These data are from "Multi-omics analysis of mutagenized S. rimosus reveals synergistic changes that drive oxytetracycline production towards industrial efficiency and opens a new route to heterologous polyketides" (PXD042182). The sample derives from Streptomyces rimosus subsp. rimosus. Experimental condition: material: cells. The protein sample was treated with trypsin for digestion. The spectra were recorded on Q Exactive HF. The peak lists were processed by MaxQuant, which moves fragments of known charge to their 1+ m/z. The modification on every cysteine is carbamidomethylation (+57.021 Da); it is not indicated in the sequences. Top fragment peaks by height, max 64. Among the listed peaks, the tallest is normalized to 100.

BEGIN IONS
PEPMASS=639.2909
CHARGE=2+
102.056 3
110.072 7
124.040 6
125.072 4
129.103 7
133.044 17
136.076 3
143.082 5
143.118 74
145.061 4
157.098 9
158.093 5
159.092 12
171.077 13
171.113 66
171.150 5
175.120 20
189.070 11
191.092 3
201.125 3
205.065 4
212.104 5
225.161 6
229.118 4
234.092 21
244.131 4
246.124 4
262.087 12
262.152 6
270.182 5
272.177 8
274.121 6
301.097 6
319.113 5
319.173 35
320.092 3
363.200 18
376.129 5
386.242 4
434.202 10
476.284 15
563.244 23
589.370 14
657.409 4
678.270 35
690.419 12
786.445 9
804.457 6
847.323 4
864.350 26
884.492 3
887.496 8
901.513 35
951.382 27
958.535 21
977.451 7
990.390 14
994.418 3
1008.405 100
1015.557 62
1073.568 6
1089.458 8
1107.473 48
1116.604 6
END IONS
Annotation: {"175.120": "y1", "262.152": "y2", "319.173": "y3", "434.202": "y4", "563.244": "y5", "678.270": "y6", "864.350": "y7", "951.382": "y8", "1008.405": "y9", "1107.473": "y10", "171.113": "b2", "270.182": "b3", "158.093": "y1-NH3", "847.323": "y7-NH3", "990.390": "y9-H2O", "1089.458": "y10-H2O", "143.118": "a2", "129.103": "VG-CO internal", "145.061": "GS internal", "157.098": "VG internal", "244.131": "VGS internal", "246.124": "SW-CO internal", "274.121": "SW internal", "102.056": "imm. E", "159.092": "imm. W"}
Top hit: AVVGSWDEDGSR - secure
Chemical formula: C53H80N16O21
Theoretical neutral mass: 1276.5684 Da
Backbone bonds with an ion: 10 of 11
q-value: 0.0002
Protein's organism: Streptomyces rimosus
Measured neutral mass: 1276.567 Da